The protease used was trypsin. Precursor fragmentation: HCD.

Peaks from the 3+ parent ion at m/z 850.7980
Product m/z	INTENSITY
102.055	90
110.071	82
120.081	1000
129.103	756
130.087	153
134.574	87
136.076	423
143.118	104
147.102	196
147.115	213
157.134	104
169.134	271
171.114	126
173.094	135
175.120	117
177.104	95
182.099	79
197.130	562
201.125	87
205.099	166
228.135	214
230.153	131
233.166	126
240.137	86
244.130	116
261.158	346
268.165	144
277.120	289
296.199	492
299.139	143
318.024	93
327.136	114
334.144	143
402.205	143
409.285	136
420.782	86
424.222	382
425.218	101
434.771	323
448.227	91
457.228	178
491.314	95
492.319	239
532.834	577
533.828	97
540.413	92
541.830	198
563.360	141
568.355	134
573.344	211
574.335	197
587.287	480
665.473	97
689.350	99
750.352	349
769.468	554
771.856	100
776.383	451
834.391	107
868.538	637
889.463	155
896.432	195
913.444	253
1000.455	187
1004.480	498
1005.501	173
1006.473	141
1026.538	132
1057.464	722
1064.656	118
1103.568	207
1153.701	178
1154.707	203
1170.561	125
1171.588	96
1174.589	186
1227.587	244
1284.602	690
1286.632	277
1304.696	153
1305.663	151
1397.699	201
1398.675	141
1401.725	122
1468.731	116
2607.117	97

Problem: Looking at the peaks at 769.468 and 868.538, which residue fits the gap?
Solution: Observed 99.070, residue mass 99.068, matched to valine (V).

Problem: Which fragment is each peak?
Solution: 147.115 is y1 +K; 261.158 is y2 +N; 424.222 is y3 +Y; 587.287 is y4 +Y; 750.352 is y5 +Y; 1000.455 is y7 +SY; 1057.464 is y8 +G; 1170.561 is y9 +L; 1227.587 is y10 +G; 1284.602 is y11 +G; 1397.699 is y12 +L; 1468.731 is y13 +A; 573.344 is b5; 769.468 is b7 +PV; 868.538 is b8 +V; 434.771 is b8 2+; 491.314 is b9 2+ +L; 1153.701 is b11 +TA; 129.103 is y1-H2O; 130.087 is y1-NH3; 244.130 is y2-NH3; 776.383 is y14-H2O 2+; 1064.656 is b10-H2O; 532.834 is b10-H2O 2+; 568.355 is b11-H2O 2+; 143.118 is internal-LG-CO; 169.134 is internal-PV-CO; 171.114 is internal-LG; 173.094 is internal-TA; 197.130 is internal-PV; 228.135 is internal-LGG; 230.153 is internal-TK; 296.199 is internal-VPV; 299.139 is internal-YY-CO; 327.136 is internal-YY; 409.285 is internal-PVVL; 492.319 is internal-PVPVV; 120.081 is imm F; 136.076 is imm Y; 1154.707 is b11 isotope

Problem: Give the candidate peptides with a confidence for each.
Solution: FTKPVPVVLTALGGLGSYYYYNK
Confidence: 99%

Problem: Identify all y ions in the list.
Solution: y1, y2, y3, y4, y5, y7, y8, y9, y10, y11, y12 and y13.

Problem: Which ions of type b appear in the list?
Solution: b5, b7, b8, b9 and b11.

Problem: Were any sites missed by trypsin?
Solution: No missed sites.

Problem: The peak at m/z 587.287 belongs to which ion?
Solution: Assignment for m/z 587.287: y4, i.e. the last 4 residues (YYNK), charge 1+.